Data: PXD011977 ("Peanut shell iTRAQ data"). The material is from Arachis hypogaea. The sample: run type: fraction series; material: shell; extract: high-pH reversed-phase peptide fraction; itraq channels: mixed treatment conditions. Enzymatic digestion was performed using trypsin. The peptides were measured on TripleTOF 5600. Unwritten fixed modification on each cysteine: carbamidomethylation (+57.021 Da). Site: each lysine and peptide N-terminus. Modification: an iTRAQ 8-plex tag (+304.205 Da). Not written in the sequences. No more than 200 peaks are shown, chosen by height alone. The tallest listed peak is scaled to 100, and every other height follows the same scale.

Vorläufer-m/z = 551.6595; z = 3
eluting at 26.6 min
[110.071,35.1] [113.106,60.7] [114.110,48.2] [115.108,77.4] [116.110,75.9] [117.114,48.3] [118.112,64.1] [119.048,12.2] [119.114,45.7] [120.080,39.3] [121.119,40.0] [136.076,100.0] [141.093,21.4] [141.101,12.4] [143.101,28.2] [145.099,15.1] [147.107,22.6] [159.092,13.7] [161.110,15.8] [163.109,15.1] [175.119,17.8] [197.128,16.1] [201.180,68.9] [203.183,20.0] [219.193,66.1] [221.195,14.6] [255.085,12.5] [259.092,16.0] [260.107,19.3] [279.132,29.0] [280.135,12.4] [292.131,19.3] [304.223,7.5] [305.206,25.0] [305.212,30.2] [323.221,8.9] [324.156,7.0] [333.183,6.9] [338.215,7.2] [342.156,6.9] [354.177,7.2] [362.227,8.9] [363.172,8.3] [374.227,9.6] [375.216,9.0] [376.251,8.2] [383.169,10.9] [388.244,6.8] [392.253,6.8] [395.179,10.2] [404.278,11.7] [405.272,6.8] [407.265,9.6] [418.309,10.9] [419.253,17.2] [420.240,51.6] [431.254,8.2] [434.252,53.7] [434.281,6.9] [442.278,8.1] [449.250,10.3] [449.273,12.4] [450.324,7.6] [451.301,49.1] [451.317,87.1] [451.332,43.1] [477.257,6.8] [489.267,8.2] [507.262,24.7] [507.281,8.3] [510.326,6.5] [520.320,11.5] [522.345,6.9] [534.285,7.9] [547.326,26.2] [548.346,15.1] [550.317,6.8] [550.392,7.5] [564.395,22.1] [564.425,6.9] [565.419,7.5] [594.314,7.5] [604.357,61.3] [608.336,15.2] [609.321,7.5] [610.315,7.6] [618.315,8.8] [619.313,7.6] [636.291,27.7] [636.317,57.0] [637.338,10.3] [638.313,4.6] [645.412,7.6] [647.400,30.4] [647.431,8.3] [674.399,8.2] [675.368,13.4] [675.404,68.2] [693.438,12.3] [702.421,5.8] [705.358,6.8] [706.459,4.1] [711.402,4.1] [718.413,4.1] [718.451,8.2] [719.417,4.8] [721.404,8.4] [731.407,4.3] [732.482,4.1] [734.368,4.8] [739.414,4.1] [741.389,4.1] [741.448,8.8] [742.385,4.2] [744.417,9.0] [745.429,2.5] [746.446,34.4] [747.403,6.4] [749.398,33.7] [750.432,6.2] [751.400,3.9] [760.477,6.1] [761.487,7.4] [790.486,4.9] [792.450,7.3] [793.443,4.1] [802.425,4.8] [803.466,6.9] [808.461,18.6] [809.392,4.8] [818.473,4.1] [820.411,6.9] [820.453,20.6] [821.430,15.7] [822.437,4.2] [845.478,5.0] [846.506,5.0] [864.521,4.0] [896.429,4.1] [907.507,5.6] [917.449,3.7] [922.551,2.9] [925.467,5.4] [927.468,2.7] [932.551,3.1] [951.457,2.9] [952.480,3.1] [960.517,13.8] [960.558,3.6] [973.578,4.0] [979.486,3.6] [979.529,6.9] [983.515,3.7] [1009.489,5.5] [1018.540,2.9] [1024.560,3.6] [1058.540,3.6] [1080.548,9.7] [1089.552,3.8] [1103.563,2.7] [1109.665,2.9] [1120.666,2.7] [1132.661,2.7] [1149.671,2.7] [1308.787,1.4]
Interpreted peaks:
mz,ion
451.317,y1 +K
564.395,y2 +L
693.438,y3 +E
808.461,y4 +D
434.252,b1 +E
547.326,b2 +I
604.357,b3 +G
675.404,b4 +A
746.446,b5 +A
960.517,b7 +VD
1089.552,b8 +E
434.281,y1-NH3
338.215,y3-H2O++
960.558,y6-H2O
647.400,a4
305.212,cleaved tag
113.106,reporter
114.110,reporter
115.108,reporter
116.110,reporter
117.114,reporter
118.112,reporter
119.114,reporter
121.119,reporter
Best match: EIGAAVDELK
Est. probability: 0.99
Mass error: -2.4 ppm
Share of listed intensity explained: 36%
Bond coverage: 9 of 9
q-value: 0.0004
Order taken from the database: none